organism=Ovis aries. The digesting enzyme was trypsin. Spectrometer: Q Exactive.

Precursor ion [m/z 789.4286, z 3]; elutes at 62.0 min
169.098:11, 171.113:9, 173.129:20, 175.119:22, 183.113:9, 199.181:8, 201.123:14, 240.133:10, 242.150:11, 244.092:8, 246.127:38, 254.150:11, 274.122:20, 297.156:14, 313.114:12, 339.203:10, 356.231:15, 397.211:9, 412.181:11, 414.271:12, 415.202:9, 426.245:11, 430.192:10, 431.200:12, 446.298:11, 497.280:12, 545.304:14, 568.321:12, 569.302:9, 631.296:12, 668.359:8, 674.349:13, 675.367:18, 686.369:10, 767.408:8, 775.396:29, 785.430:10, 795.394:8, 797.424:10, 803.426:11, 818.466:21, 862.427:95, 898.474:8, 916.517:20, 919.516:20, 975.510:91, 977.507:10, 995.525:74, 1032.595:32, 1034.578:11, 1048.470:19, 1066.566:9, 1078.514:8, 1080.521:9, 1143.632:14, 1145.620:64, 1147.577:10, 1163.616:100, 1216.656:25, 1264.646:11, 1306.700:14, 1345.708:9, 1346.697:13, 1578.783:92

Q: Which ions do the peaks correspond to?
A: y1 +R = 175.12; y4 +ELQ = 545.30; y5 +E = 674.35; y6 +T = 775.40; y7 +S = 862.43; y8 +L = 975.51; y10 +GI = 1145.62; y11 +A = 1216.66; y12 +E = 1345.71; b3 +QKV = 356.23; b2-NH3 = 240.13; b3-NH3 = 339.20; b5-NH3^2 = 254.15; int(AGI) = 242.15; int(PAQ) = 297.16

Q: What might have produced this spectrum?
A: QKVPAQQLQEAGILSTEELQR
Confidence: 0.99
Likely also present: C[Carbamidomethyl]IYNLLQSSSPAVK/2 at m/z 790.41, with b2 = 274.12; y4 = 414.27; y7 = 675.37; y8 = 803.43; y9 = 916.52; y11 = 1143.63; y12 = 1306.70